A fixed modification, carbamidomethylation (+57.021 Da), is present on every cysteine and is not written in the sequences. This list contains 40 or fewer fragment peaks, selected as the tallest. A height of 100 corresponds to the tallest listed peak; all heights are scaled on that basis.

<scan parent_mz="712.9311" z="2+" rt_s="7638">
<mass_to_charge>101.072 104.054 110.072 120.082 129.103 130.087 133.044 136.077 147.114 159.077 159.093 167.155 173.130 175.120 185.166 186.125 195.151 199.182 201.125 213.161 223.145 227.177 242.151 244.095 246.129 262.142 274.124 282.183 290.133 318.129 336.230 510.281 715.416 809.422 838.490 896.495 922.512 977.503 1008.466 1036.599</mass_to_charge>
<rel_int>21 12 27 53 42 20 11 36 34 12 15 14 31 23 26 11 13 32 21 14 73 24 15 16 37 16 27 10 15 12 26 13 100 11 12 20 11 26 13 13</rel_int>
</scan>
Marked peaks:
y1: 147.11
y2: 262.14
b2: 213.16
b7: 838.49
y1-H2O: 129.10
y1-NH3: 130.09
b2-H2O: 195.15
a2: 185.17
H immonium: 110.07
F immonium: 120.08
Proposed sequence: VIIDHLFVIIDK (confidence 0.85); else PIGRVAKQSLLDK (confidence 0.05)
Calculated mass: 1423.8439 Da; Error: +2.6 ppm; Protein: RING-type E3 ubiquitin transferase (CAALFM_C304970CA, Q5AND8); Protein positions: 355-366; Organism: Candida albicans

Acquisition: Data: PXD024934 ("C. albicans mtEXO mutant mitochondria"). The sample originates from Candida albicans. Sample conditions: material: isolated mitochondria; extract: FASP trypsin digest. Digestion enzyme: trypsin. Spectra were recorded on LTQ Orbitrap Elite using HCD fragmentation.